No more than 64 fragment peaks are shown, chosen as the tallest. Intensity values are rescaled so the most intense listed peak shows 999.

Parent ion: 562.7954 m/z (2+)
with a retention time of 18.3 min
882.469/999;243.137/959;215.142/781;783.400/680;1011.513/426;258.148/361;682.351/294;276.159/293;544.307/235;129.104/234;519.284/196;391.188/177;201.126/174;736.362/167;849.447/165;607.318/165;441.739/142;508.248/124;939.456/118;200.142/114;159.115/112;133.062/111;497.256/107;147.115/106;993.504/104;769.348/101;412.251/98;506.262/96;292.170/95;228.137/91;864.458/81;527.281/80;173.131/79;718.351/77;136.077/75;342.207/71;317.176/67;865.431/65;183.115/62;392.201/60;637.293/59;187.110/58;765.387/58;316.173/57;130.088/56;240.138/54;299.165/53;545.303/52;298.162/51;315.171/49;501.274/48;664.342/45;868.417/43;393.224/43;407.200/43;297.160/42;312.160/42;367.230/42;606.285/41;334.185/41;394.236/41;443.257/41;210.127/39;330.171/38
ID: IEVTYKDEK
Est. probability: 0.99
Not ruled out: none found
Elemental formula: C50H81N11O18 | Theoretical neutral mass: 1123.5761 Da | Mass error: +0.1 ppm | Explained intensity: 76% | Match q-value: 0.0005 | From protein: Heat shock 70 kDa protein cognate 4 (Hsc70-4, P11147) | Location: 103-111 | Order not fixed by the main ion series: none
Peaks accounted for: 147.115 = y1 +K, 276.159 = y2 +E, 391.188 = y3 +D, 519.284 = y4 +K, 682.351 = y5 +Y, 783.400 = y6 +T, 392.201 = y6^2, 882.469 = y7 +V, 441.739 = y7^2, 1011.513 = y8 +E, 506.262 = y8^2, 243.137 = b2 +IE, 342.207 = b3 +V, 443.257 = b4 +T, 849.447 = b7 +YKD, 129.104 = y1-H2O, 130.088 = y1-NH3, 258.148 = y2-H2O, 501.274 = y4-H2O, 664.342 = y5-H2O, 765.387 = y6-H2O, 864.458 = y7-H2O, 993.504 = y8-H2O, 497.256 = y8-H2O^2, 215.142 = a2, 173.131 = int(VT-CO), 183.115 = int(VT-H2O), 201.126 = int(VT), 292.170 = int(YK), 312.160 = int(EVT-H2O), 330.171 = int(EVT), 407.200 = int(YKD), 508.248 = int(TYKD), 136.077 = immonium Y

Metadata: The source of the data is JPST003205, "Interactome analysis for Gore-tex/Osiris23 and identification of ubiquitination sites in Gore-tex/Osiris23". The sample was sourced from Drosophila melanogaster. Recorded for this sample: strain: Schneider 2 (S2) cells; material: cultured cells; medium: Sf-900II serum-free medium. For digestion, trypsin was used.